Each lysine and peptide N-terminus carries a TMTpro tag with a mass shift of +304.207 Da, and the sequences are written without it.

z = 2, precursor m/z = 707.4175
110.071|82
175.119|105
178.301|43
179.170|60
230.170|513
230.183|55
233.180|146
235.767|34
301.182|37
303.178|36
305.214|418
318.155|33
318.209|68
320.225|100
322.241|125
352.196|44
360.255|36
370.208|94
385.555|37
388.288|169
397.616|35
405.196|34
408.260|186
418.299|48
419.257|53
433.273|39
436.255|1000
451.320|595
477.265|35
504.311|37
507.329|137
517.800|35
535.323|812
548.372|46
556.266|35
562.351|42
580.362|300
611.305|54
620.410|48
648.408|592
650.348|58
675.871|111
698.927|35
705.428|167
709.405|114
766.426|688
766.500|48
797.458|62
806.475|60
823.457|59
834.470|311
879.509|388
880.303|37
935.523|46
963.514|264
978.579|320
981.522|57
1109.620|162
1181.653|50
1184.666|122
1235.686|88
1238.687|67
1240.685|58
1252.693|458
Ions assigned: 451.32: y(1) +K, 580.36: y(2) +E, 709.41: y(3) +E, 766.43: y(4) +G, 879.51: y(5) +I, 978.58: y(6) +V, 436.26: b(1) +M, 535.32: b(2) +V, 648.41: b(3) +I, 705.43: b(4) +G, 834.47: b(5) +E, 963.51: b(6) +E, 562.35: y(2)-H2O, 408.26: a(1), 507.33: a(2), 620.41: a(3), 806.48: a(5), 935.52: a(6), 305.21: intact tag
Sequence: MVIGEEK - 99%
PTMs: only the fixed ones | Elemental formula: C50[13C]14H110N10[15N]4O18S | Precursor error: +0.7 ppm | Share of listed intensity explained: 63% | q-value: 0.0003 | From protein: Phosphatidate cytidylyltransferase, mitochondrial (Tamm41, Q3TUH1) | Protein positions: 192-198 | Species: Mus musculus | Precursor neutral mass: 1412.820 Da | Order taken from the database: none

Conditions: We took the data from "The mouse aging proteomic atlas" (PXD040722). Sample from Mus musculus. Sample details: strain: C57BL/6J; genotype: wild type; mixed in run: ages 6, 15, 24 and 30 months. The protein sample was treated with trypsin for digestion. Acquisition was done on Orbitrap Fusion Lumos.